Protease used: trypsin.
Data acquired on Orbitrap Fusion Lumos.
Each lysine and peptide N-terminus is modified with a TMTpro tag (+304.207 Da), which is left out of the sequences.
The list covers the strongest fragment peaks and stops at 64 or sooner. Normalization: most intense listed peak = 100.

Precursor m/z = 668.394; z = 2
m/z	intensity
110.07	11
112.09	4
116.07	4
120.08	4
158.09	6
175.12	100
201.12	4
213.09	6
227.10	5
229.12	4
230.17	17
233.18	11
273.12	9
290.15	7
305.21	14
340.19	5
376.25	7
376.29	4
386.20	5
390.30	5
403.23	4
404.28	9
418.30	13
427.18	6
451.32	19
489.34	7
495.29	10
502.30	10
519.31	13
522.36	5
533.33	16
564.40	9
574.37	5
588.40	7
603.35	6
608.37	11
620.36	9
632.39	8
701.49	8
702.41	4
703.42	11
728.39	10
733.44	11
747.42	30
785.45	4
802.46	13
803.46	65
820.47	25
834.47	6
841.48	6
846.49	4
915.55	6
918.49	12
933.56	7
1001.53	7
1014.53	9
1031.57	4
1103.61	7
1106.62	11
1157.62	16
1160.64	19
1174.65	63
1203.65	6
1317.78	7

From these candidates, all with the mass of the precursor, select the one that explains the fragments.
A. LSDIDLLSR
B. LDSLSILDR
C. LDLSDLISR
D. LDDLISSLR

The peptide is LDSLSILDR (B). In terms of matched b and y ions, the counts are 6 for A, 12 for B, 7 for C and 5 for D.

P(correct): 99%
Peaks accounted for: 112.09 immonium R-NH3, 158.09 y1-NH3, 175.12 y1, 201.12 int SL, 229.12 int LD, 273.12 y2-NH3, 290.15 y2, 305.21 cleaved tag, 386.20 y3-NH3, 390.30 a1, 403.23 y3, 418.30 b1, 533.33 b2, 603.35 y5, 620.36 b3, 733.44 b4, 785.45 y7-H2O, 802.46 b5-H2O, 803.46 y7, 820.47 b5, 915.55 b6-H2O, 918.49 y8, 933.56 b6